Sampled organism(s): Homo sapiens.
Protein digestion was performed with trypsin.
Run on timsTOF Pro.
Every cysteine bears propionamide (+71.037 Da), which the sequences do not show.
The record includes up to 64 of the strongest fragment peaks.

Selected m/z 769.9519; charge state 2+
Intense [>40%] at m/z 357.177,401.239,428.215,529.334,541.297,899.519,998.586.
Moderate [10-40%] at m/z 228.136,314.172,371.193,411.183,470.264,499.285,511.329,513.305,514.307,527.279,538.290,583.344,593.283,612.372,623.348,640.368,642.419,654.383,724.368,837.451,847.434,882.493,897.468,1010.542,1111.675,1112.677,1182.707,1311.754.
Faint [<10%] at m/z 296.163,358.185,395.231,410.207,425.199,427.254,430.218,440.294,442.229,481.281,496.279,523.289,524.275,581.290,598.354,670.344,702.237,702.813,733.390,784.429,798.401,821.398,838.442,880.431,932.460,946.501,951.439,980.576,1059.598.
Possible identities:
1) NLEAIVQEIKPTAL (confidence 99%)
Modifications: none | Elemental formula: C69H119N17O22 | Calculated monoisotopic mass: 1537.8716 Da | Cleavages seen: 8 of 13 | Protein's organism: Homo sapiens | Neutral mass: 1537.889 Da | Cleavage: one end was not made by the enzyme
Assigned peaks:
m/z 228.136: b2
m/z 296.163: int. LEA-H2O
m/z 314.172: int. LEA
m/z 357.177: b3
m/z 371.193: int. QEI
m/z 401.239: y4
m/z 410.207: b4-H2O
m/z 411.183: b4-NH3
m/z 427.254: int. LEAI
m/z 428.215: b4
m/z 470.264: int. IVQE
m/z 499.285: int. QEIK
m/z 511.329: y5-H2O
m/z 513.305: a5
m/z 523.289: b5-H2O
m/z 524.275: b5-NH3
m/z 529.334: y5
m/z 541.297: b5
m/z 583.344: y11-NH3²⁺
m/z 612.372: a6
m/z 623.348: b6-NH3
m/z 640.368: b6
m/z 642.419: y6
m/z 882.493: y8-NH3
m/z 897.468: b8
m/z 899.519: y8
m/z 980.576: y9-H2O
m/z 998.586: y9
m/z 1010.542: b9
m/z 1111.675: y10
m/z 1112.677: y10 M+1
m/z 1182.707: y11
m/z 1311.754: y12